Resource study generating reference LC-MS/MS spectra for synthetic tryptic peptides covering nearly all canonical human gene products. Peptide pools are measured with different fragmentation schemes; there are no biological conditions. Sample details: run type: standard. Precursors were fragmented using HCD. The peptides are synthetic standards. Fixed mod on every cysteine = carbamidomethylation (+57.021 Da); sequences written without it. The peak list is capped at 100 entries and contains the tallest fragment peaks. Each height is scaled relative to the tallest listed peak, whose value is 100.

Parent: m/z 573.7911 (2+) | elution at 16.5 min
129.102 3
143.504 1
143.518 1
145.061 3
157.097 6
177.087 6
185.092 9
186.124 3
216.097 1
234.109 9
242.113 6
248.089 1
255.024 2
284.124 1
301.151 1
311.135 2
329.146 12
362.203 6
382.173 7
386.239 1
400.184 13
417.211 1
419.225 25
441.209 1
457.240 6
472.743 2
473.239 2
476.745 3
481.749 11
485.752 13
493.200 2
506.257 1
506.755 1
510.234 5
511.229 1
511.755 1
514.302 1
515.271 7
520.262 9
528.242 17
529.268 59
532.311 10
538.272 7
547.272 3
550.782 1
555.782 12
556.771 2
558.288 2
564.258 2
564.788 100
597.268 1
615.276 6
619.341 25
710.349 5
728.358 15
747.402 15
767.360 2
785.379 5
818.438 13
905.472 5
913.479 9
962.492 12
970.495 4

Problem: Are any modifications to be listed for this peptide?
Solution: No.

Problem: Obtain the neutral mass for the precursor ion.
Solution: Evaluating 2 × (m/z − 1.00728) gives 1145.568 Da.

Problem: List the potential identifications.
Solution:
#1 SPGSAQSLGKGSA | very high

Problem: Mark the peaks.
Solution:
precursor-18^2 564.788
b12^2 529.268
y7 619.341
y5 419.225
b6 528.242
b8 728.358
y8 747.402
b5 400.184
y9 818.438
b11^2 485.752
y11 962.492
b4 329.146
y11^2 481.749
y6 532.311
b2 185.092
b10 913.479
b12-18^2 520.262
y3 234.109
b5-18 382.173
a2 157.097
y4 362.203
b7 615.276
b10^2 457.240
b3 242.113
y2 177.087
b9 785.379
y10 905.472
b6-18 510.234
b8-18 710.349
b11 970.495
int GK 186.124
int GS 145.061
b11-18^2 476.745
b4-18 311.135
y11-18^2 472.743
y11-17^2 473.239
int PGSAQ 441.209
b7-18 597.268
y6-18 514.302
a4 301.151
y3-18 216.097
int SLGK 386.239

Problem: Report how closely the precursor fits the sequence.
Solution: m/z calculated: 573.7911. Resulting error: 0.0 ppm.

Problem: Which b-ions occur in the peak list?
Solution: b2, b3, b4, b5, b6, b7, b8, b9, b10, b11 and b12.

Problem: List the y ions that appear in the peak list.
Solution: y2, y3, y4, y5, y6, y7, y8, y9, y10 and y11.

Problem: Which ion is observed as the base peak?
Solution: The peak at m/z 564.788 is assigned to precursor-18^2, which represents the whole peptide after loss of water.